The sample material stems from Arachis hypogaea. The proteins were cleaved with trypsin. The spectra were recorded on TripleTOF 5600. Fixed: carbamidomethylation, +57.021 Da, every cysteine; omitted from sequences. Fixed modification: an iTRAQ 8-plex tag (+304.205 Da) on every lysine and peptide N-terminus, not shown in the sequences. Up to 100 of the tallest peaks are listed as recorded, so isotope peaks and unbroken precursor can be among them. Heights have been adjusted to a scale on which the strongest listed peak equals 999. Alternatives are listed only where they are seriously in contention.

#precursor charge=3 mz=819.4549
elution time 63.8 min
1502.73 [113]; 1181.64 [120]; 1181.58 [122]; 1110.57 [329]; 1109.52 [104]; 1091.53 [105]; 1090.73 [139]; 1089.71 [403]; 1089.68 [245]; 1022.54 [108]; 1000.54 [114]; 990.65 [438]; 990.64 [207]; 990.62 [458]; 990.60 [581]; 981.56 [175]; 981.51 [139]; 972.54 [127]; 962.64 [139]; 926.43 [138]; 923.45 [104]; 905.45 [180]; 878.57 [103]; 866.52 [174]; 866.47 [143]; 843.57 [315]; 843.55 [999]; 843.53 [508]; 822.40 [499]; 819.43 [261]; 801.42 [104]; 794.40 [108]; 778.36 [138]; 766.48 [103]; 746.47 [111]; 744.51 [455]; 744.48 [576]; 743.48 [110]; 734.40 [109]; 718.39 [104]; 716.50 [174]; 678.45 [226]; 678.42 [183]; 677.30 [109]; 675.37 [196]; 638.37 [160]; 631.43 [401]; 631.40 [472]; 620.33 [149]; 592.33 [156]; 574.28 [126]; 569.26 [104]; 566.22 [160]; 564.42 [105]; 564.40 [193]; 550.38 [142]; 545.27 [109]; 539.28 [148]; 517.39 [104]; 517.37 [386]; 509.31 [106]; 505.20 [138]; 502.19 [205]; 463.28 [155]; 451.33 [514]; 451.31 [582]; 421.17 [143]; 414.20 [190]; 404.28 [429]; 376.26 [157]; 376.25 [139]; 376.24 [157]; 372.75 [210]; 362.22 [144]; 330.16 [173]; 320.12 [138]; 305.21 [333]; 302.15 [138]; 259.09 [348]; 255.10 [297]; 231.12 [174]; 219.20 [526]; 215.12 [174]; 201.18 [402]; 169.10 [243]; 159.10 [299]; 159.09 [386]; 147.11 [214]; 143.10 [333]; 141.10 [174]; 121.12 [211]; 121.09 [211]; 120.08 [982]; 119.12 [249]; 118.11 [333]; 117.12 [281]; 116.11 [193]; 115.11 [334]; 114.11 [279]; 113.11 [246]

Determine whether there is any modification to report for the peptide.
No modifications to list.

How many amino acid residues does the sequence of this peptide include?
It contains 16 residues.

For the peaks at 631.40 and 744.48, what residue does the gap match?
Measured gap 113.08 versus residue mass 113.08: a match to leucine or isoleucine (L/I).

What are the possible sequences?
VLNLVFVWAEDGMNLK, 0.99

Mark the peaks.
113.11 reporter | 114.11 reporter | 115.11 reporter | 116.11 reporter | 117.12 reporter | 118.11 reporter | 119.12 reporter | 159.09 imm(W) | 305.21 intact tag | 404.28 b1 | 517.37 b2 | 564.40 y2 | 631.40 b3 | 678.45 y3 | 716.50 a4 | 744.48 b4 | 843.55 b5 | 866.52 y5 | 990.62 b6 | 1089.71 b7 | 1110.57 y7